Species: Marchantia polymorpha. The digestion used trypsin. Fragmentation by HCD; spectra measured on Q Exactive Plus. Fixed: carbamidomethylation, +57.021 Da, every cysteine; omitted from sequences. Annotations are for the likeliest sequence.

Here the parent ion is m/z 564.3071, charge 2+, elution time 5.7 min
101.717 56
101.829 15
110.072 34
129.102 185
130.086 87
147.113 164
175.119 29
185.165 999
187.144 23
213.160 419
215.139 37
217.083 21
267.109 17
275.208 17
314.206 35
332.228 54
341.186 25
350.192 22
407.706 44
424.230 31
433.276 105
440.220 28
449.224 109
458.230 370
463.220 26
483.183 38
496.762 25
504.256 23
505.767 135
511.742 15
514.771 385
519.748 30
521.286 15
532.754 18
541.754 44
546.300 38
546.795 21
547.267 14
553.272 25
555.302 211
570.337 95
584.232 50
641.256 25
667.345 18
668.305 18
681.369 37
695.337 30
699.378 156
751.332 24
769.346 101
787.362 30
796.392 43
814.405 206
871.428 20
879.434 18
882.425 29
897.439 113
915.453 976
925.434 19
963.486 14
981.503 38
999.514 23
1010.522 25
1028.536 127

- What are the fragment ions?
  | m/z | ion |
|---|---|
| 110.072 | imm. H |
| 129.102 | y1-H2O+ |
| 130.086 | y1-NH3+ |
| 147.113 | y1+ |
| 185.165 | a2+ |
| 187.144 | internal LT-CO |
| 213.160 | b2+ |
| 215.139 | internal LT |
| 217.083 | internal TD |
| 267.109 | internal EH |
| 275.208 | y2+ |
| 314.206 | b3+ |
| 332.228 | y3+ |
| 341.186 | y6-H2O++ |
| 350.192 | y6++ |
| 407.706 | y7++ |
| 424.230 | internal HTGK |
| 433.276 | y4+ |
| 449.224 | y8-H2O++ |
| 458.230 | y8++ |
| 483.183 | internal TDEH |
| 505.767 | y9-H2O++ |
| 514.771 | y9++ |
| 555.302 | precursor-H2O++ |
| 570.337 | y5+ |
| 667.345 | a6+ |
| 681.369 | y6-H2O+ |
| 695.337 | b6+ |
| 699.378 | y6+ |
| 814.405 | y7+ |
| 897.439 | y8-H2O+ |
| 915.453 | y8+ |
| 963.486 | b9-H2O+ |
| 981.503 | b9+ |
| 1010.522 | y9-H2O+ |
| 1028.536 | y9+ |

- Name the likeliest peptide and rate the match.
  {"VLTDEHTGKK": "99%"}

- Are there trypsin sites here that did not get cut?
  Cleavage did not occur after K9; the total is 1.

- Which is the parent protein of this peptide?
  Serine aminopeptidase S33 domain-containing protein (AXG93_1162s1130, A0A176WQ51), residues 350 to 359; the same sequence is also encoded elsewhere (other genes: 1).